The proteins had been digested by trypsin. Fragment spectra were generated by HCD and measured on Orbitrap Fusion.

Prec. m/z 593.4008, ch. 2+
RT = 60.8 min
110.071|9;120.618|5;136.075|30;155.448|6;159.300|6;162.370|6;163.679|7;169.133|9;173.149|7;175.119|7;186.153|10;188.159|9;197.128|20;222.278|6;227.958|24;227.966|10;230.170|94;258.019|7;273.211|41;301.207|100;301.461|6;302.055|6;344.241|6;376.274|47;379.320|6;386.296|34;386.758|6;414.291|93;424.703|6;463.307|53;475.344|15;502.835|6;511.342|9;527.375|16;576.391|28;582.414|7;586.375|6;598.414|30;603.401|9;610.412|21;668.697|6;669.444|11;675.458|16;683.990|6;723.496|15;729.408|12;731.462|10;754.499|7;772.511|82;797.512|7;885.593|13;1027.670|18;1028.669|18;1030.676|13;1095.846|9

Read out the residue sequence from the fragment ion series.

The precursor sits at m/z 593.4008 with charge 2+, so the neutral mass is 1184.787 Da.

y series (read from the C-terminus; start 19.018, water plus a proton):
y1 376.274: +357.256 = K(+229.16)
y2 463.307: +87.033 = S
y3 576.391: +113.084 = L/I
y4 675.458: +99.067 = V
y5 772.511: +97.053 = P
y6 885.593: +113.082 = L/I
Subtract the last y ion from the whole peptide (MH+): 300.20 = A with the terminal +229.16

We read the b series from the N-terminus, starting from a proton (1.007):
b1 301.207: +300.200 = A with the terminal +229.16
b2 414.291: +113.084 = L/I
b3 511.342: +97.051 = P
b4 610.412: +99.070 = V
b5 723.496: +113.084 = L/I
MH+ minus water minus the last b ion: 444.29 = a gap that fits K(+229.16) + S (order open)

The peptide matched here is [+229.1629]-ALPVISK[+229.1629]; its mass is calculated as 1184.790 Da. Note that the steps do not separate L from I.

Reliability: 0.99
What each peak is: PV-CO internal 169.133, PV internal 197.128, intact tag 230.170, a1 273.211, b1 301.207, y1 376.274, a2 386.296, y5^2 386.758, b2 414.291, y2 463.307, b3 511.342, y3 576.391, a4 582.414, b4 610.412, y4 675.458, b5 723.496, y5-H2O 754.499, y5 772.511, y6 885.593